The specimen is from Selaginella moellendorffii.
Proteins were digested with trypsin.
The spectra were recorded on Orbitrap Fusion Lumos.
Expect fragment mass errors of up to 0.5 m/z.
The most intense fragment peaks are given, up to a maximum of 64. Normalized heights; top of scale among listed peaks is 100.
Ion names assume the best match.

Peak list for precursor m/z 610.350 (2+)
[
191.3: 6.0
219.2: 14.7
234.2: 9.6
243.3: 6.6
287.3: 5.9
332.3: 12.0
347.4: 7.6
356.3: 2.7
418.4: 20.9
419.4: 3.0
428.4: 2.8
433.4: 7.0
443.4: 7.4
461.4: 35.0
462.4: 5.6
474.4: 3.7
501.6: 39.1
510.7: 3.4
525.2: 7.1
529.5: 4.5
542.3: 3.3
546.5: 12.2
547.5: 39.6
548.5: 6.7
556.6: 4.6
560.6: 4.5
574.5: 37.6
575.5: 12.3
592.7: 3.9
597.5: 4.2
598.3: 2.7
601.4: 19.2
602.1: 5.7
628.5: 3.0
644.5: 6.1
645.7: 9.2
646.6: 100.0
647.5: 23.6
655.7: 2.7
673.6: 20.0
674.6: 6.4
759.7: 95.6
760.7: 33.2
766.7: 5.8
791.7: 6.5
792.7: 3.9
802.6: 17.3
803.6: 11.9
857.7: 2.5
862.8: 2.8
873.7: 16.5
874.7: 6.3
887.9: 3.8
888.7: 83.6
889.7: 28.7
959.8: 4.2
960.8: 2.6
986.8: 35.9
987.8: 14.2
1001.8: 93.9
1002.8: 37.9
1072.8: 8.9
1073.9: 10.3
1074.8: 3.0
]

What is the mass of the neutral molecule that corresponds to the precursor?
Taking the proton mass 1.00728 off the m/z and then multiplying by 2 gives 1218.685 Da.

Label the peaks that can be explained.
a_2 at 191.3; b_2 at 219.2; y_2 at 234.2; b_3 at 332.3; y_3 at 347.4; y_4 at 418.4; y_4 isotope at 419.4; a_4 at 433.4; b_4-H2O at 443.4; b_4 at 461.4; b_4 isotope at 462.4; y_9++ at 501.6; y_5-H2O at 529.5; a_5 at 546.5; y_5 at 547.5; y_5 isotope at 548.5; b_5-H2O at 556.6; b_5 at 574.5; b_5 isotope at 575.5; precursor-H2O++ at 601.4; y_6-H2O at 628.5; y_6 at 646.6; y_6 isotope at 647.5; b_6-H2O at 655.7; b_6 at 673.6; b_6 isotope at 674.6; y_7 at 759.7; y_7 isotope at 760.7; b_7 at 802.6; b_8 at 873.7; b_8 isotope at 874.7; y_8 at 888.7; y_8 isotope at 889.7; b_9 at 986.8; b_9 isotope at 987.8; y_9 at 1001.8; y_9 isotope at 1002.8; y_10 at 1072.8; b_10 at 1073.9; b_10 isotope at 1074.8

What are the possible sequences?
FALEIVEAISK (99%)

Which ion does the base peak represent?
For m/z 646.6, the assignment is y_6: the last 6 residues (VEAISK), charge 1+.

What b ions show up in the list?
b2, b3, b4, b5, b6, b7, b8, b9 and b10.